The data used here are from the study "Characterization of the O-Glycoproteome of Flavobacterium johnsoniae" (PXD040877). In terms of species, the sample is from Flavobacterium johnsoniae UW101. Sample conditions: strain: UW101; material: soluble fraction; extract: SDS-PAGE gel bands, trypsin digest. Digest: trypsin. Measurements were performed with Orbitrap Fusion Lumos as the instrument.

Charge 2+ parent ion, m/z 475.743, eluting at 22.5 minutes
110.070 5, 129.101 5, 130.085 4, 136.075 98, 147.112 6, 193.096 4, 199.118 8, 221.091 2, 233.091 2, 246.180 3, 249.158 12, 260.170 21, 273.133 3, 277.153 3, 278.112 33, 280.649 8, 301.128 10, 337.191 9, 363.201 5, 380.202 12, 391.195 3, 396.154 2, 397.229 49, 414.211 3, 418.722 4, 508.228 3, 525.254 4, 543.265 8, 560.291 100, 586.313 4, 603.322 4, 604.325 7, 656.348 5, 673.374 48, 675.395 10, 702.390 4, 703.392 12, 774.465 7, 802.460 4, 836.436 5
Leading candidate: GGYLYHGR[Dimethyl], strong
Formula: C44H63N13O11
Monoisotopic mass: 949.4770 Da
Explained intensity: 84%
Backbone bonds with an ion: 5 of 7
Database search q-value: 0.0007
From protein: Large ribosomal subunit protein uL18 (rplR, A5FN05)
Residues: 94-101
Protein's organism: Flavobacterium johnsoniae
Peak annotations: y2 +GR[Dimethyl] = 260.17; y3 +H = 397.23; y4 +Y = 560.29; y4²⁺ = 280.65; y5 +L = 673.37; y5²⁺ = 337.19; y6 +Y = 836.44; y6²⁺ = 418.72; b3 +GGY = 278.11; b4 +L = 391.20; y3-NH3 = 380.20; y4-NH3 = 543.27; y5-NH3 = 656.35; a4 = 363.20; int(GY-CO) = 193.10; int(GY) = 221.09; int(YL-CO) = 249.16; int(YH-CO) = 273.13; int(YL) = 277.15; int(YH) = 301.13; int(LYH) = 414.21; imm. H = 110.07; imm. Y = 136.08